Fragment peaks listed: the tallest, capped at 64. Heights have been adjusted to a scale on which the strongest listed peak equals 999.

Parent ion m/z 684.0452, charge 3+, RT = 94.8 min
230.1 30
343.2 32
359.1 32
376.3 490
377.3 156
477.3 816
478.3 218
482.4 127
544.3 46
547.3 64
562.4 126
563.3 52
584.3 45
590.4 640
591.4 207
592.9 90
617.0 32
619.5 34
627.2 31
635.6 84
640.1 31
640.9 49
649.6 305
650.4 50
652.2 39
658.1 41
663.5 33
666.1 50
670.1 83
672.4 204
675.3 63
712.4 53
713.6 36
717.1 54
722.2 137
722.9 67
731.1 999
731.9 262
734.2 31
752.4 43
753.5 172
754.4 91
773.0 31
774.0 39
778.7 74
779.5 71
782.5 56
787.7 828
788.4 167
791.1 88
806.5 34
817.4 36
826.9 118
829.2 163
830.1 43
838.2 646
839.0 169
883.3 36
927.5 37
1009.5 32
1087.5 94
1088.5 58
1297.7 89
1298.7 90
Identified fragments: y1 +K[TMT6plex] (376.3), y2 +T (477.3), y3 +I (590.4), y4 +Y (753.5), y6 2+ +PL (482.4), y7 2+ +C[Carbamidomethyl] (562.4), y8 2+ +N (619.5), y9 2+ +T (670.1), y10 2+ +Q (734.2), y11 2+ +N (791.1), y12 2+ +A (826.9), b6 (584.3), b7 +Q (712.4), b9 +TN (927.5), b10 +C[Carbamidomethyl] (1087.5), b10 2+ (544.3), b11 2+ +P (592.9), b12 +L (1297.7), b12 2+ (649.6), b13 2+ +Y (731.1), b14 2+ +I (787.7), b15 2+ +T (838.2), y12-H2O 2+ (817.4), b15-H2O 2+ (829.2), y1 isotope (377.3), y2 isotope (478.3), y3 isotope (591.4), y4 isotope (754.4), b10 isotope (1088.5), b12 isotope (1298.7)
Call: AITIANQTNC[Carbamidomethyl]PLYITK[TMT6plex] - 0.99
PTMs: carbamidomethylation on C10 and a TMT 6/10/11-plex tag on K16
Theoretical neutral mass: 2049.1132 Da
Backbone bonds with an ion: 12 of 15
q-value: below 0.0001
Precursor neutral mass: 2049.114 Da

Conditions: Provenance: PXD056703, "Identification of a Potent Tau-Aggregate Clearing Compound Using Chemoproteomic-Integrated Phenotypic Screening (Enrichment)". Sample from Homo sapiens. Sample details: strain: SH-SY5Y; material: cell lysate; extract: streptavidin enrichment of probe-labelled proteins. Proteins were digested with trypsin. Data were collected with CID fragmentation on Orbitrap Fusion Lumos. Expect fragment mass errors of up to 0.5 m/z.